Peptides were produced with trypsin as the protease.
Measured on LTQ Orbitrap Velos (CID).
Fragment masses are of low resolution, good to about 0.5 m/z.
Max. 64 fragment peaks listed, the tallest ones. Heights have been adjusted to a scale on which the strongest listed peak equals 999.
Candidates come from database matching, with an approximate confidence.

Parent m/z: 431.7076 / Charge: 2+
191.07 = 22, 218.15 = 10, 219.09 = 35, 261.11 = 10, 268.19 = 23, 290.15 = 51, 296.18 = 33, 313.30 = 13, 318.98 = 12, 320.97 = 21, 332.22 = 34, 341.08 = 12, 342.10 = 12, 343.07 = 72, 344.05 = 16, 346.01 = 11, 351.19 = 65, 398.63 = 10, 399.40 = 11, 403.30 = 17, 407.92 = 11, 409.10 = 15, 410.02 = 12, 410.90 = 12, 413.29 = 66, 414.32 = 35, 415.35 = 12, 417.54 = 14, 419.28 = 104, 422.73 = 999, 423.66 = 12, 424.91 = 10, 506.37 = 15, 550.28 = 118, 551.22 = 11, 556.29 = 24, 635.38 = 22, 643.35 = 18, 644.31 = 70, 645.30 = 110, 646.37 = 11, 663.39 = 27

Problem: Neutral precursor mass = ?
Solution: It is 861.401 Da, since (m/z − 1.00728) × 2 gives that value.

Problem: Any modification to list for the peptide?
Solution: Modifications to report: none.

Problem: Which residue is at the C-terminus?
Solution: It is arginine (R).

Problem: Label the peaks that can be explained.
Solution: 290.15: y_2, 296.18: b_3-NH3, 332.22: y_5^2, 419.28: y_3, 422.73: p-H2O^2, 550.28: y_4, 551.22: y_4 iso1, 556.29: b_5-NH3, 645.30: y_5-H2O, 663.39: y_5

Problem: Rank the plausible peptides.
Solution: QAIMEDR (98%)

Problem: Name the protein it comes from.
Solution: Queuine tRNA-ribosyltransferase (tgt, Q183P1), residues 351 to 357.

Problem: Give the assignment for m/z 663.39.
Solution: Ion y_5 is the peak at m/z 663.39: the last 5 residues (IMEDR), charge 1+.

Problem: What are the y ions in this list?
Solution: y2, y3, y4 and y5.